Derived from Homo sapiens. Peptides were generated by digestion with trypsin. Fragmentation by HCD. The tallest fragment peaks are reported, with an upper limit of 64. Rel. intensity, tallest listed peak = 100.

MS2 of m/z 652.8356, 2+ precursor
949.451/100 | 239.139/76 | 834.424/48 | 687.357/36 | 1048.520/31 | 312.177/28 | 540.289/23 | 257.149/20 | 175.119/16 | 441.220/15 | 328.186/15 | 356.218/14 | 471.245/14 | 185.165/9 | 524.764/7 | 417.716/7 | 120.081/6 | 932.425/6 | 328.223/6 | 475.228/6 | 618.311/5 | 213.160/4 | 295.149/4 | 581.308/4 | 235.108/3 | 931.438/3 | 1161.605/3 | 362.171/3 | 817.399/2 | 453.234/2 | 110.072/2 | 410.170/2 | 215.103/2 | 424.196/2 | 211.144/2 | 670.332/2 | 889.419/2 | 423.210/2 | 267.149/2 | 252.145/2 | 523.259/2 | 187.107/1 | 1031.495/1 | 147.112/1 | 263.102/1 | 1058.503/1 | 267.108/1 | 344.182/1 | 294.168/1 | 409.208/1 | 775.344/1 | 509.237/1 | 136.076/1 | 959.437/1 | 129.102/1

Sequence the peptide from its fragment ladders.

The 2+ precursor at m/z 652.8356 corresponds to a neutral mass of 1303.657 Da.

y ions read from the C-terminal end; the starting point is water plus a proton (19.018):
y1 175.119: +156.101 = R
y2 312.177: +137.058 = H
y3 441.220: +129.043 = E
y4 540.289: +99.069 = V
y5 687.357: +147.068 = F
y6 834.424: +147.067 = F
y7 949.451: +115.027 = D
y8 1048.520: +99.069 = V
y9 1161.605: +113.085 = L/I
From the final y ion to the whole peptide (MH+): 143.06 = T with the terminal +42.01

The b ladder begins at 1.007 (a proton) and is read from the N-terminus:
b2 257.149: +256.142 = a gap (could be K + Q, in either order)
b3 356.218: +99.069 = V
b4 471.245: +115.027 = D
b5 618.311: +147.066 = F

It matches [Acetyl]-TLVDFFVEHR, which is 1303.656 Da by calculation. Caveat: nothing in these steps tells L from I.

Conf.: 0.99
Labelled peaks: 175.12 = y1; 312.18 = y2; 441.22 = y3; 540.29 = y4; 687.36 = y5; 344.18 = y5^2; 834.42 = y6; 417.72 = y6^2; 949.45 = y7; 475.23 = y7^2; 1048.52 = y8; 524.76 = y8^2; 1161.61 = y9; 581.31 = y9^2; 257.15 = b2; 356.22 = b3; 471.25 = b4; 618.31 = b5; 294.17 = y2-H2O; 295.15 = y2-NH3; 423.21 = y3-H2O; 424.20 = y3-NH3; 523.26 = y4-NH3; 670.33 = y5-NH3; 817.40 = y6-NH3; 409.21 = y6-NH3^2; 931.44 = y7-H2O; 932.43 = y7-NH3; 1031.50 = y8-NH3; 239.14 = b2-H2O; 453.23 = b4-H2O; 328.22 = a3; 185.17 = internal LV-CO; 187.11 = internal VD-CO; 213.16 = internal LV; 215.10 = internal VD; 235.11 = internal DF-CO; 263.10 = internal DF; 267.11 = internal EH; 328.19 = internal LVD; 362.17 = internal VDF; 410.17 = internal DFF; 509.24 = internal VDFF; 110.07 = imm. H; 120.08 = imm. F